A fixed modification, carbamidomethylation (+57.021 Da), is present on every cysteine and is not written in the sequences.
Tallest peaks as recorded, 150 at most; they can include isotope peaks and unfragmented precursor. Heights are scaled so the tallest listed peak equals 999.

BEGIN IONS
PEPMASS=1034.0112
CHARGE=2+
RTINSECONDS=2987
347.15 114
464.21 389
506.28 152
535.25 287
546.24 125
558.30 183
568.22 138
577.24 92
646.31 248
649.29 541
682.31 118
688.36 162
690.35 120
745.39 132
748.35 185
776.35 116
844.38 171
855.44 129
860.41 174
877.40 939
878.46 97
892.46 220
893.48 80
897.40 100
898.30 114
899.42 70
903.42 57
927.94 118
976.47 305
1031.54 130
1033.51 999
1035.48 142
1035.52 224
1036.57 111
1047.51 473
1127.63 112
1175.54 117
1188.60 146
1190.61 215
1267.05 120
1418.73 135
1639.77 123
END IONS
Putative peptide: LVSQM[Oxidation]LGFQAVEVNASDSR, probability 99%
Theoretical neutral mass: 2066.0103 Da
Matched intensity: 46%
Backbone bonds with an ion: 12 of 18
Neutral mass: 2066.008 Da
Order taken from the database: L1-V2, S3-Q4, M5-L6, S16-R19
Ion assignments:
y4 464.21
y5 535.25
y6 649.29
y7 748.35
y8 877.40
y9 976.47
y10 1047.51
y15 1639.77
y17²⁺ 927.94
b6 688.36
b7 745.39
b8 892.46
b13 1418.73

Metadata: Source organism: Arabidopsis thaliana. Recorded for this sample: extract: IgG bead affinity purification, in-gel tryptic digest. The digestion used trypsin. The experiment used maXis as its mass spectrometer.